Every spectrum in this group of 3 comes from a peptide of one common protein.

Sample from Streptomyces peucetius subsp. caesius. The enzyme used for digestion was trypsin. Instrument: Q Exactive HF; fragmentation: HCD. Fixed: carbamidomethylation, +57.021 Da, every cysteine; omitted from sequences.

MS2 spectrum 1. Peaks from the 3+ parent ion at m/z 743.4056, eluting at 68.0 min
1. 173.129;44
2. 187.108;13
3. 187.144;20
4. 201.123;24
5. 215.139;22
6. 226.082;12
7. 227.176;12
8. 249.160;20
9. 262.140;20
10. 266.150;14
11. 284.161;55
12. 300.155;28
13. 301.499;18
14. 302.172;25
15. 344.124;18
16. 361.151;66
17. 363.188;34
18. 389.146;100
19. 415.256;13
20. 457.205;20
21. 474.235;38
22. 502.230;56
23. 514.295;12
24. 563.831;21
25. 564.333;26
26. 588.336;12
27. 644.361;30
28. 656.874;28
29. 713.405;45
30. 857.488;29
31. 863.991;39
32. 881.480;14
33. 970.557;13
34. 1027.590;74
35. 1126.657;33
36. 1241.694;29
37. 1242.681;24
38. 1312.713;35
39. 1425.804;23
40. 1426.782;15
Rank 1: [-17.0265]-QNYISTILADVGLGRPAITDK
Confidence: firm, 99%
Annotated peaks: 173.13 is int(IS-CO) | 187.14 is int(TI-CO) | 201.12 is int(IS) | 215.14 is int(TI) | 226.08 is b2 | 227.18 is int(IL) | 262.14 is y2 | 284.16 is int(IST-H2O) | 300.16 is int(LAD) | 302.17 is int(IST) | 361.15 is a3 | 363.19 is y3 | 389.15 is b3 | 415.26 is int(ISTI) | 474.24 is a4 | 502.23 is b4 | 514.30 is y10++ | 563.83 is y11++ | 564.33 is y11++ isotope | 644.36 is y6 | 656.87 is y13++ | 713.41 is y14++ | 857.49 is y8 | 863.99 is y17++ | 970.56 is y9 | 1027.59 is y10 | 1126.66 is y11 | 1241.69 is y12 | 1312.71 is y13 | 1425.80 is y14

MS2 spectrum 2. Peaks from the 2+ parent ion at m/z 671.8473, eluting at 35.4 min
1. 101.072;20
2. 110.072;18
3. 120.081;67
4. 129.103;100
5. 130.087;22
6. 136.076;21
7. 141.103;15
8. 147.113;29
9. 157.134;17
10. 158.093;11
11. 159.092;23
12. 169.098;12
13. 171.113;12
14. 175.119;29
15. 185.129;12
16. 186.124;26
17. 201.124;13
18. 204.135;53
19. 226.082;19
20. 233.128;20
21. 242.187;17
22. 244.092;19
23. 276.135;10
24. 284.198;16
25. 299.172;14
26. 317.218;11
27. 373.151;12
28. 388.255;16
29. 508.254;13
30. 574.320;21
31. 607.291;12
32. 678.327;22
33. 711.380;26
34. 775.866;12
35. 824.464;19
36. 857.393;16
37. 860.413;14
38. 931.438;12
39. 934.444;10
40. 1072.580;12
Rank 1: ENFQLHADALGK
Confidence: good, 90%
Annotated peaks: 101.07 is imm(Q) | 110.07 is imm(H) | 120.08 is imm(F) | 129.10 is y1-H2O | 130.09 is y1-NH3 | 147.11 is y1 | 186.12 is y2-H2O | 204.14 is y2 | 226.08 is b2-H2O | 244.09 is b2 | 317.22 is y3 | 373.15 is b3-H2O | 388.26 is y4 | 574.32 is y6 | 711.38 is y7 | 824.46 is y8

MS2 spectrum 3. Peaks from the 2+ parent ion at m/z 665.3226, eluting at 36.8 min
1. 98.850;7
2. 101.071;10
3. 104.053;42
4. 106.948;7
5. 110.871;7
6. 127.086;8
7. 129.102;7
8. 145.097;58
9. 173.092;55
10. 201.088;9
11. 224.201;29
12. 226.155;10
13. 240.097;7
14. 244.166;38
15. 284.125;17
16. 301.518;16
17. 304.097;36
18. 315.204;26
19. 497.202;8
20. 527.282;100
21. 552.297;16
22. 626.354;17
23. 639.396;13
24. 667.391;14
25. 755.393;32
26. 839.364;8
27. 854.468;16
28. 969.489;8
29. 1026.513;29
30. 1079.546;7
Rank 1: TAMGDVEVPDAPK
Confidence: firm, 99%
Annotated peaks: 104.05 is imm(M) | 129.10 is y1-H2O | 145.10 is a2 | 173.09 is b2 | 226.16 is y2-H2O | 244.17 is y2 | 284.13 is int(PDA) | 304.10 is int(MGD) | 315.20 is y3 | 527.28 is y5 | 626.35 is y6 | 755.39 is y7 | 854.47 is y8 | 969.49 is y9 | 1026.51 is y10

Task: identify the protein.
Iron-siderophore ABC transporter substrate-binding protein (OGH68_16215, A0ABY6I7G3).

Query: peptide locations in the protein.
TAMGDVEVPDAPK (48-60), ENFQLHADALGK (158-169), QNYISTILADVGLGRPAITDK (219-239).

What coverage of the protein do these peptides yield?
14%, that is 46 of 324 residues.